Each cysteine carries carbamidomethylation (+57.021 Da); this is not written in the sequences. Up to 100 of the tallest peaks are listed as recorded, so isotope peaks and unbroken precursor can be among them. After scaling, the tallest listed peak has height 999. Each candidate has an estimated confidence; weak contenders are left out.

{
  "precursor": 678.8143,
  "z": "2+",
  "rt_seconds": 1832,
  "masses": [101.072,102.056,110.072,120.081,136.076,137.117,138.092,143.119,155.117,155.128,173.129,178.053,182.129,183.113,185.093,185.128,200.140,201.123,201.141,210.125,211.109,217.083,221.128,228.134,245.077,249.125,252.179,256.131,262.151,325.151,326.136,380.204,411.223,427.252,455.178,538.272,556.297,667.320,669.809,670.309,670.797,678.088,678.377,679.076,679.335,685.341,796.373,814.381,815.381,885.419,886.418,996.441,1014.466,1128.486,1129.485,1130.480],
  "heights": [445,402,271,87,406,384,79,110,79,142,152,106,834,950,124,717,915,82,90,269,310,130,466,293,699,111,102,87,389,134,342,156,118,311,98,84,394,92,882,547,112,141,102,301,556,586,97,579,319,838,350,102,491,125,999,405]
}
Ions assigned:
ion	m/z
y9	1129.485
a2	200.140
precursor-H2O++	669.809
y7	885.419
y1	185.128
int(DE)	245.077
y5	685.341
y6	814.381
precursor-H2O++ 13C	670.309
y8	1014.466
a1	101.072
y9 13C	1130.480
immonium E	102.056
y4	556.297
y7 13C	886.418
b3-NH3	326.136
y6 13C	815.381
y3	427.252
b2-NH3	211.109
b2	228.134
b2-H2O	210.125
b3-H2O	325.151
int(DE-CO)	217.083
y8-H2O	996.441
b4-NH3	455.178
y6-H2O	796.373
y5-H2O	667.320
a2 13C	201.141
First choice: QVDEAEEEIER[+10.0083]
Confidence: almost certain, 99%
Molecular formula: C48[13C]6H87N11[15N]4O25
Calculated monoisotopic mass: 1355.6080 Da
Precursor error: +4.4 ppm
Bonds covered: 8 of 10
Measured neutral mass: 1355.614 Da

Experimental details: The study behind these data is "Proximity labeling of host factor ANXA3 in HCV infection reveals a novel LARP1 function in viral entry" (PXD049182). The study looks for host proteins near annexin A3 (ANXA3) in hepatitis C virus-infected hepatoma cells, using BioID2 proximity labeling with SILAC quantification. ANXA3-BioID2 or BioID2-only cells, HCV-infected or uninfected, were biotin-labeled. Experimental condition: organism: Homo sapiens; hepatitis C virus; strain: Huh7.5; material: cell lysate streptavidin pull-down; extract: biotinylated proteins, streptavidin enrichment, in-gel trypsin digest. Protein cleavage by trypsin. The peptide ions were fragmented by HCD; the mass spectrometer was Q Exactive.